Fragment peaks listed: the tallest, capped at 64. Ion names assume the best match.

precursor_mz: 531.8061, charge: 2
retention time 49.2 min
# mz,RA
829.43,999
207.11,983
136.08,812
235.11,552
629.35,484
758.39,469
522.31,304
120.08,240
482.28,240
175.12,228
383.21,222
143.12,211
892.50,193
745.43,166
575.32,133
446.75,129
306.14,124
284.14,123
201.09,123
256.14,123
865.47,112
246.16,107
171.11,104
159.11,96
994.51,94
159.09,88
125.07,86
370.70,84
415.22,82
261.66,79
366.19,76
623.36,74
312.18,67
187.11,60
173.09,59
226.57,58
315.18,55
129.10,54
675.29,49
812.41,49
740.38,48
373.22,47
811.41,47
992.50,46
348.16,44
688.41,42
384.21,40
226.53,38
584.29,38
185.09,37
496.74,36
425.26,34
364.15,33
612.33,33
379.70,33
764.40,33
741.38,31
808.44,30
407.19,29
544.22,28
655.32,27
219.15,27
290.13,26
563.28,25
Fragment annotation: 120.08 = immonium F, 143.12 = a2+, 892.50 = y8+, 745.43 = y7+, 575.32 = y5+, 446.75 = y8++, 171.11 = b2+, 129.10 = y1-H2O+, 373.22 = y7++, 688.41 = y6+
Candidate: AVFGLGNTRK 0.70; or other 0.30
Measured neutral mass: 1061.598 Da

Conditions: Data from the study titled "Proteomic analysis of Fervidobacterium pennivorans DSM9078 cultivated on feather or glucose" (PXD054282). Species sampled: Fervidobacterium pennivorans DSM 9078. Sample conditions: strain: DSM 9078; genome: CP003260. Enzyme used for proteolysis: trypsin. The spectra were recorded on Orbitrap Exploris 480.